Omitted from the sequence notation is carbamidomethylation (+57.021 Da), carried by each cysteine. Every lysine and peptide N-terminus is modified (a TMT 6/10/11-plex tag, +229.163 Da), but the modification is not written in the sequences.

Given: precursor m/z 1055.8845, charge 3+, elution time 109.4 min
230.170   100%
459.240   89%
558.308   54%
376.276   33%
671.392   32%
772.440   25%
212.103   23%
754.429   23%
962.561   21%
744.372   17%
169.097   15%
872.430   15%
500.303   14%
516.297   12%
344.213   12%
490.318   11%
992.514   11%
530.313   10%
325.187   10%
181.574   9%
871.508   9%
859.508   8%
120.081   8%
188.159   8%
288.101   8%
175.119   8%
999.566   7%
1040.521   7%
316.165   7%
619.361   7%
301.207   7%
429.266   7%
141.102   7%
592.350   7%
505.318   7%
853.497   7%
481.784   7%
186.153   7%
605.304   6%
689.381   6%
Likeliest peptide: NDVITVQTPAFAESVTEGDVRW[+15.9949]EK, 40%
Precursor neutral mass: 3164.632 Da
Annotation:
y1	376.276
y2	505.318
y5	962.561
y5^2+	481.784
b1	344.213
b2	459.240
b3	558.308
b4	671.392
b5	772.440
b6	871.508
b7	999.566
y3-H2O	689.381
b5-H2O	754.429
b6-H2O	853.497
a3	530.313
PA-CO internal	141.102
PA internal	169.097
PAF internal	316.165
imm(F)	120.081
cleaved tag	230.170

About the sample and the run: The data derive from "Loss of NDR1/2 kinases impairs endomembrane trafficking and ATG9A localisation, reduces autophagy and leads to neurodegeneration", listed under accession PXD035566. Species of origin: Mus musculus. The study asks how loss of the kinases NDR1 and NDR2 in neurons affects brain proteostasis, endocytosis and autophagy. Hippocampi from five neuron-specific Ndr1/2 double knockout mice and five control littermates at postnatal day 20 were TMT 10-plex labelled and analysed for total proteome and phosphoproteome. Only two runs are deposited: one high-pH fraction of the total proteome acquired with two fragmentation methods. Conditions of this sample: strain: C57BL/6J background; material: hippocampus; time: postnatal day 20; extract: total proteome (phospho-enrichment flow-through), high-pH reversed-phase fraction; tmt mix: 5 control and 5 Ndr1/2 double knockout hippocampi; fraction: high-pH fraction 4. Enzymatic digestion was performed using trypsin. MS/MS on Orbitrap Eclipse, fragmentation by HCD.